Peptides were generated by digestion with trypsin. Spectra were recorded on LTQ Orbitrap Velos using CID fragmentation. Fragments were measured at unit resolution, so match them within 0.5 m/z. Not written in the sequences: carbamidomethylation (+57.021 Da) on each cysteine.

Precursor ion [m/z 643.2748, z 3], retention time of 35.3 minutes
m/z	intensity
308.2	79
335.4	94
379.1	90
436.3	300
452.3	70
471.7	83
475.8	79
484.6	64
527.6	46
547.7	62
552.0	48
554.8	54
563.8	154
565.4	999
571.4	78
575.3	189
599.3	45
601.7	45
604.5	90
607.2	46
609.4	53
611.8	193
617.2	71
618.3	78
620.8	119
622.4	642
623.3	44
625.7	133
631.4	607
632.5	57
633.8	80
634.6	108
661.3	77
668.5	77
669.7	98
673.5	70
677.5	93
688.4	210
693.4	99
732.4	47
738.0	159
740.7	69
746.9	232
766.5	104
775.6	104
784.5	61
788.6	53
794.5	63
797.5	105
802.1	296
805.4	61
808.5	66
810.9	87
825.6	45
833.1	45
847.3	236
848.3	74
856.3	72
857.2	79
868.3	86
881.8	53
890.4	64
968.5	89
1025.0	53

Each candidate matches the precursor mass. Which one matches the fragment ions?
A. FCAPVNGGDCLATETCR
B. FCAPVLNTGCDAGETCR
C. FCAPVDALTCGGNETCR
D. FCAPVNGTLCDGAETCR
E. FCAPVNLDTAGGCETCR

FCAPVLNTGCDAGETCR, listed as B.

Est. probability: 99%
Identified fragments:
b(2) 308.2
y(2) 335.4
b(3) 379.1
y(3) 436.3
b(8)²⁺ 452.3
y(10)²⁺ 563.8
y(4) 565.4
b(5) 575.3
b(11)²⁺ 618.3
y(11)²⁺ 620.8
y(5) 622.4
y(5) isotope 623.3
y(12)²⁺ 677.5
b(6) 688.4
y(6) 693.4
b(14)-H2O²⁺ 738.0
b(14)²⁺ 746.9
y(14)-H2O²⁺ 766.5
y(14)²⁺ 775.6
b(7)-H2O 784.5
b(15)²⁺ 797.5
y(7) 808.5
y(15)²⁺ 810.9
y(8) 968.5